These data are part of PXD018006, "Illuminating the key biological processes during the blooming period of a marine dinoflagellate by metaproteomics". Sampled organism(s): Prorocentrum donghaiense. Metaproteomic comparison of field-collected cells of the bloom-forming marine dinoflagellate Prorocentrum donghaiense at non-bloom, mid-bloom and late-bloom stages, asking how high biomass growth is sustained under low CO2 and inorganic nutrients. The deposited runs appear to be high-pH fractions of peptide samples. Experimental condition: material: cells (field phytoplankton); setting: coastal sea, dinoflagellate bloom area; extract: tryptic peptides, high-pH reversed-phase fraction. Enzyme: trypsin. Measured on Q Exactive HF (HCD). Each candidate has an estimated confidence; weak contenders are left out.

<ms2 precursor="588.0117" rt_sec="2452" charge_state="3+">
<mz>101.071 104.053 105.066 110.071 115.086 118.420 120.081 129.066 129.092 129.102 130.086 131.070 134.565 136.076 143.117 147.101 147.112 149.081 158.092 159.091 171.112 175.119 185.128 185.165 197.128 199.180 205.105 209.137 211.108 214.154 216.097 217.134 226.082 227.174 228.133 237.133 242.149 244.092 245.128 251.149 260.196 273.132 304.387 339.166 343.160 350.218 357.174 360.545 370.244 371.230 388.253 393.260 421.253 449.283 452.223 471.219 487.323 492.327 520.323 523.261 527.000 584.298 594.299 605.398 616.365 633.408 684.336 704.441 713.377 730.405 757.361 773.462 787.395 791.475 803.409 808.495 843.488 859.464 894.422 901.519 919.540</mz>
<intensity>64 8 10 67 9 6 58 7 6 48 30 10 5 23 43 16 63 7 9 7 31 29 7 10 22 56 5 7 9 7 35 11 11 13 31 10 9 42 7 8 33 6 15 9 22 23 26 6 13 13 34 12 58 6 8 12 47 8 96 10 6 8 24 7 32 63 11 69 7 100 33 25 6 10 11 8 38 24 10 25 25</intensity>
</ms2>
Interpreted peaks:
101.071 imm. Q
110.071 imm. H
129.102 y1-H2O
130.086 y1-NH3
143.117 a2
147.112 y1
171.112 b2
185.128 internal IA
209.137 internal HV-CO
214.154 internal QL-CO
216.097 internal SQ
226.082 internal NE-H2O
228.133 internal LN
237.133 internal HV
242.149 internal QL
244.092 internal NE
251.149 internal LH
260.196 y2
339.166 internal LNE-H2O
343.160 internal NEV
350.218 internal VLH
357.174 internal LNE
370.244 y3-H2O
371.230 y3-NH3
388.253 y3
393.260 a4
421.253 b4
449.283 internal VLHV
471.219 internal NEVQ
487.323 y4
492.327 a5
520.323 b5
616.365 y5
633.408 b6
704.441 b7
713.377 y6-NH3
730.405 y6
773.462 b8-H2O
791.475 b8
843.488 y7
901.519 b9-H2O
919.540 b9
Likeliest peptide: AVLHVIASQLNEVQIK 0.99
Modified residues: none; Theoretical neutral mass: 1761.0149 Da; Share of listed intensity explained: 71%; Bonds covered: 13 of 15; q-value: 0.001; Precursor neutral mass: 1761.013 Da